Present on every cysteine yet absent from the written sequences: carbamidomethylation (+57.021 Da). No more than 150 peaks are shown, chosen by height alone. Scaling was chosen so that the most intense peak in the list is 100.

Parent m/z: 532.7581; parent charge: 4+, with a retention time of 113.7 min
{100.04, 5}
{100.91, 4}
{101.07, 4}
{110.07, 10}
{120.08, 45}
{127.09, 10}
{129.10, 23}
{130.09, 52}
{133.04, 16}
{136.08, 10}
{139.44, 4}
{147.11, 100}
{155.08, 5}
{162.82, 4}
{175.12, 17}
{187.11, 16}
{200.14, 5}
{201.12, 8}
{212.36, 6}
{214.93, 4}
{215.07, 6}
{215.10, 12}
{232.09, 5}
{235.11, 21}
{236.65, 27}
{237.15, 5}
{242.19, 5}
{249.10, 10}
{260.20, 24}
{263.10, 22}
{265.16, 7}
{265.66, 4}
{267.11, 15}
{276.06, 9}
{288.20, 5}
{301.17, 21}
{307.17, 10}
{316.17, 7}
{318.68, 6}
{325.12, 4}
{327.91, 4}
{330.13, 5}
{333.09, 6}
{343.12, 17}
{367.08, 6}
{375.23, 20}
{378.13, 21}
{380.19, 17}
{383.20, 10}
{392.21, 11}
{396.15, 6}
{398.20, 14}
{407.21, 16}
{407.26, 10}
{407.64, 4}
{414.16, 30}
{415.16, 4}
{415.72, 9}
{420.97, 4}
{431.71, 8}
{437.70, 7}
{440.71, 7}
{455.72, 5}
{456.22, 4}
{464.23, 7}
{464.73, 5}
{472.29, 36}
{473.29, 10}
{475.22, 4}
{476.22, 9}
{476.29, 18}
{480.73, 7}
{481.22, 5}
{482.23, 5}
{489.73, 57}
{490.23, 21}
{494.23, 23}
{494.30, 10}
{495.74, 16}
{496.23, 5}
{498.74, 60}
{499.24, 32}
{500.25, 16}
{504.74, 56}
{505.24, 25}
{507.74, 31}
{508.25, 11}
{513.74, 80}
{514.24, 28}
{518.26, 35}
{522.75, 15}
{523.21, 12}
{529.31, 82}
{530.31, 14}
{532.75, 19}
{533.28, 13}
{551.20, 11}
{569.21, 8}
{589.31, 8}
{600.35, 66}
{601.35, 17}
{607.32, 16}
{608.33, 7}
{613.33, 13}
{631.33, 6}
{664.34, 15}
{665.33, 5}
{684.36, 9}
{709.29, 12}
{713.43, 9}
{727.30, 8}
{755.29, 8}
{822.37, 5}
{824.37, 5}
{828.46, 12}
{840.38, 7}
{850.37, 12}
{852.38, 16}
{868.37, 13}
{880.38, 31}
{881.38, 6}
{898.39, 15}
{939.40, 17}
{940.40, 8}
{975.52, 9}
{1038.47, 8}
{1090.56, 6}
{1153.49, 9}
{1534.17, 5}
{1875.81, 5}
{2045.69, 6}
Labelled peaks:
- 175.12: y1
- 375.23: y3
- 472.29: y4
- 236.65: y4²⁺
- 529.31: y5
- 265.16: y5²⁺
- 600.35: y6
- 713.43: y7
- 828.46: y8
- 975.52: y9
- 267.11: b2
- 380.19: b3
- 494.23: b4
- 607.32: b5
- 664.34: b6
- 824.37: b7
- 939.40: b8
- 1038.47: b9
- 1153.49: b10
- 249.10: b2-H2O
- 476.22: b4-H2O
- 589.31: b5-H2O
- 333.09: GCD internal
- 378.13: DFD internal
- 110.07: immonium H
- 120.08: immonium F
- 133.04: immonium C(cam)
- 237.15: y4²⁺ 13C
- 265.66: y5²⁺ 13C
- 473.29: y4 13C
- 530.31: y5 13C
- 601.35: y6 13C
- 608.33: b5 13C
- 940.40: b8 13C
Candidate peptides:
  EHINLGCDVDFDIAGPSIR (confidence 0.99)
Modified residues: only the fixed ones
Formula: C91H142N26O31S
Error: -1.0 ppm
Matched intensity: 30%
Bonds covered: 16 of 18
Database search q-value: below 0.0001
From protein: Non-selective voltage-gated ion channel VDAC1 (Vdac1, Q60932)
Location: 134-152
Taxon: Mus musculus

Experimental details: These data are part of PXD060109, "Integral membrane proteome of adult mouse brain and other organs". This sample is of Mus musculus origin. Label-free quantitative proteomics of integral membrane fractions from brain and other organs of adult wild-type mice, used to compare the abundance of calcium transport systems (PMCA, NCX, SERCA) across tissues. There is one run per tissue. Experimental condition: genotype: wild type; material: heart; extract: integral membrane fraction (carbonate-extracted); time: adult. Cleavage enzyme: trypsin.